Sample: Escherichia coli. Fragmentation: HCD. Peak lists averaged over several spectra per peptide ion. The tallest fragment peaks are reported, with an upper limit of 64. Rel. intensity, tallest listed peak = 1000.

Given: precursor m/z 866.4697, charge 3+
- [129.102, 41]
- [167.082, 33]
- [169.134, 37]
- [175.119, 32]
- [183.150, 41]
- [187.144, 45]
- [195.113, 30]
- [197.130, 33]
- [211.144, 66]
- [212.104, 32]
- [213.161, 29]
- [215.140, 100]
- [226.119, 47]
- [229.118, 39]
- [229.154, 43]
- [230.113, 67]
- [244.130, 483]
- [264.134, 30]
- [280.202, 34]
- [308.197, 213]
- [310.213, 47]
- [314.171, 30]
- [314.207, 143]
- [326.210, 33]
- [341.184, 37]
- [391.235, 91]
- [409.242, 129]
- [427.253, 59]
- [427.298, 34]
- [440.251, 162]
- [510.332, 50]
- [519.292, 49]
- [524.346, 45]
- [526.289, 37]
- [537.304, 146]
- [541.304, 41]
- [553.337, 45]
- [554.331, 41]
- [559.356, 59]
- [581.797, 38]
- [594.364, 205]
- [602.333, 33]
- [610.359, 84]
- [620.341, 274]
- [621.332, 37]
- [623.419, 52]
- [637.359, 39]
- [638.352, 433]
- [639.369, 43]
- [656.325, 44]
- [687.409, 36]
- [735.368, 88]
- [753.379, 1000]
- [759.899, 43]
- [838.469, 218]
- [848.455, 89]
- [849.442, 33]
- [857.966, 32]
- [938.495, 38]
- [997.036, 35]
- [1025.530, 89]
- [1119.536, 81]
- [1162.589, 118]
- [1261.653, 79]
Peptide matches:
1) QYLSIGNQTILEHSVHALLAHPR (low)
Assignments: 175.119 y1, 264.134 a2, 409.242 y3, 610.359 y11-H2O++, 838.469 y15-H2O++, 997.036 y18++